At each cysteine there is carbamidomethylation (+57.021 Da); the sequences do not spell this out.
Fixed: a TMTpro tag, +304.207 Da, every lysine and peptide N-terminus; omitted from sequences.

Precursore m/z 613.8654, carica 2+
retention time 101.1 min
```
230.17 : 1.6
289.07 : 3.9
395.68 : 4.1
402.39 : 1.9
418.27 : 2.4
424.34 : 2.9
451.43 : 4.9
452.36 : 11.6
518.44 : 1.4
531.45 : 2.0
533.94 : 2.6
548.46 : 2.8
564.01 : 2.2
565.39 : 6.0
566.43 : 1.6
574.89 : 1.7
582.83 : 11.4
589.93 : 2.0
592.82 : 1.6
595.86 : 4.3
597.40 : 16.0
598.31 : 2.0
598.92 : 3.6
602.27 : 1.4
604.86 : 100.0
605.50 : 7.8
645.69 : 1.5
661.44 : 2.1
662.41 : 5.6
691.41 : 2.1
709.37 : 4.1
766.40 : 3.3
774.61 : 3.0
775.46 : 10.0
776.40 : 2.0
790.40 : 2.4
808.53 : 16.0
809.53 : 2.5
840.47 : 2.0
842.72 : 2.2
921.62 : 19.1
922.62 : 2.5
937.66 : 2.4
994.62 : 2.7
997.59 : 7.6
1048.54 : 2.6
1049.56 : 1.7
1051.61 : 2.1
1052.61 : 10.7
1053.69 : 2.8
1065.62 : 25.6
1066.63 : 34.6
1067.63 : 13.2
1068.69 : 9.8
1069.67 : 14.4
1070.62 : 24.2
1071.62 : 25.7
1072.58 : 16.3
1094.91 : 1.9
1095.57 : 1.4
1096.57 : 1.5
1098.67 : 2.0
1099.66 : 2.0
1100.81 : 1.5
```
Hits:
1) FLGSVIMR (very high, 99%)
Modified residues: only the fixed ones; Intensity explained: 41%; Bond coverage: 6 of 7; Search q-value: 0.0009; Taxon: Homo sapiens; Observed mass: 1225.716 Da; Order not fixed by the main ion series: G3-S4
Annotated peaks:
```
230.17 : 1.6 unknown
289.07 : 3.9 y2-17
395.68 : 4.1 unknown
402.39 : 1.9 unknown
418.27 : 2.4 unknown
424.34 : 2.9 a1
451.43 : 4.9 unknown
452.36 : 11.6 b1
518.44 : 1.4 unknown
531.45 : 2.0 unknown
533.94 : 2.6 unknown
548.46 : 2.8 unknown
564.01 : 2.2 unknown
565.39 : 6.0 b2
566.43 : 1.6 b2 isotope
574.89 : 1.7 unknown
582.83 : 11.4 unknown
589.93 : 2.0 unknown
592.82 : 1.6 unknown
595.86 : 4.3 unknown
597.40 : 16.0 unknown
598.31 : 2.0 unknown
598.92 : 3.6 unknown
602.27 : 1.4 unknown
604.86 : 100.0 p-18(2+)
605.50 : 7.8 unknown
645.69 : 1.5 unknown
661.44 : 2.1 unknown
662.41 : 5.6 y6
691.41 : 2.1 b4-18
709.37 : 4.1 b4
766.40 : 3.3 unknown
774.61 : 3.0 unknown
775.46 : 10.0 y7
776.40 : 2.0 y7 isotope
790.40 : 2.4 unknown
808.53 : 16.0 b5
809.53 : 2.5 b5 isotope
840.47 : 2.0 unknown
842.72 : 2.2 unknown
921.62 : 19.1 b6
922.62 : 2.5 b6 isotope
937.66 : 2.4 unknown
994.62 : 2.7 unknown
997.59 : 7.6 unknown
1048.54 : 2.6 unknown
1049.56 : 1.7 unknown
1051.61 : 2.1 unknown
1052.61 : 10.7 b7
1053.69 : 2.8 b7 isotope
1065.62 : 25.6 unknown
1066.63 : 34.6 unknown
1067.63 : 13.2 unknown
1068.69 : 9.8 unknown
1069.67 : 14.4 unknown
1070.62 : 24.2 unknown
1071.62 : 25.7 unknown
1072.58 : 16.3 unknown
1094.91 : 1.9 unknown
1095.57 : 1.4 unknown
1096.57 : 1.5 unknown
1098.67 : 2.0 unknown
1099.66 : 2.0 unknown
1100.81 : 1.5 unknown
```

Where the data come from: Organism(s): Homo sapiens. The sample: strain: HEK293T; material: cell lysate, soluble fraction after heating; treatment: thermal gradient 42-62 °C (PISA); fraction: 3. Digested with trypsin. Instrument: Orbitrap Eclipse, CID. MS2 resolution: low (0.5 m/z tolerance).